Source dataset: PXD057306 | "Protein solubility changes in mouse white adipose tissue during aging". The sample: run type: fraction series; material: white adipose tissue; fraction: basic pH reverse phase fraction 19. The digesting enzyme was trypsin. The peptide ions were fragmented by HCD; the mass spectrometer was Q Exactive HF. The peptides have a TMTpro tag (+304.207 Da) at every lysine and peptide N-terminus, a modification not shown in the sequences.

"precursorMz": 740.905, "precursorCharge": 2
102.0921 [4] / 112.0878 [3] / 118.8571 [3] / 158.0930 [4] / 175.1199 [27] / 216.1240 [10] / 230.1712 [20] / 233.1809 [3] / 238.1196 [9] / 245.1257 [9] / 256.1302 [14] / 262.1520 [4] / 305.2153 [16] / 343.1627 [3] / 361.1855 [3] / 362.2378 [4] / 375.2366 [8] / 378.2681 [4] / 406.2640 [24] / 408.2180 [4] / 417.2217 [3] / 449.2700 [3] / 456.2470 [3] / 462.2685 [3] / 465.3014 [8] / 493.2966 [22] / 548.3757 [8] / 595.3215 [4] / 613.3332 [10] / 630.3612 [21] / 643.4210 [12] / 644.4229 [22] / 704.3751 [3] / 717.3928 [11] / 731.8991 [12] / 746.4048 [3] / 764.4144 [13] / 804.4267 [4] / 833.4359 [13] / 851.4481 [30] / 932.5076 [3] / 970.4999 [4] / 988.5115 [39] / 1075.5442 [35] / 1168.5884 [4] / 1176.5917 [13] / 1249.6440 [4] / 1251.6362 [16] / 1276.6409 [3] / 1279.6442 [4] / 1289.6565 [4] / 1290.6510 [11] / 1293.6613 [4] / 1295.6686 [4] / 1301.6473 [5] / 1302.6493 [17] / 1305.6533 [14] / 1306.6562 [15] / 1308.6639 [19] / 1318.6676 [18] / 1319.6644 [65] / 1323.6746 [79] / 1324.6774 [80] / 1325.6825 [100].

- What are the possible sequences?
  TSPSSSPASLSR, 0.99

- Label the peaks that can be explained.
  [(112.09, "imm(R-17)"), (158.09, "y1-17"), (175.12, "y1"), (238.12, "internal-SPA-18"), (245.13, "y2-17"), (256.13, "internal-SPA"), (262.15, "y2"), (305.22, "intact tag"), (343.16, "internal-SSPA"), (375.24, "y3"), (378.27, "a1"), (406.26, "b1"), (456.25, "internal-PASLS"), (462.27, "y4"), (465.30, "a2"), (493.30, "b2"), (613.33, "y6-17"), (630.36, "y6"), (717.39, "y7"), (731.90, "p-18^2"), (746.40, "b5-18"), (764.41, "b5"), (804.43, "y8"), (833.44, "b6-18"), (851.45, "b6"), (970.50, "y10-18"), (988.51, "y10"), (1075.54, "y11")]

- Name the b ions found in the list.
  b1, b2, b5 and b6.

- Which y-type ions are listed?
  y1, y2, y3, y4, y6, y7, y8, y10 and y11.

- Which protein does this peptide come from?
  Choline-phosphate cytidylyltransferase A (Pcyt1a, P49586), residues 342 to 353.

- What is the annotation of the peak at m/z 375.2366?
  m/z 375.2366: y3, the last 3 residues (LSR), charge 1+.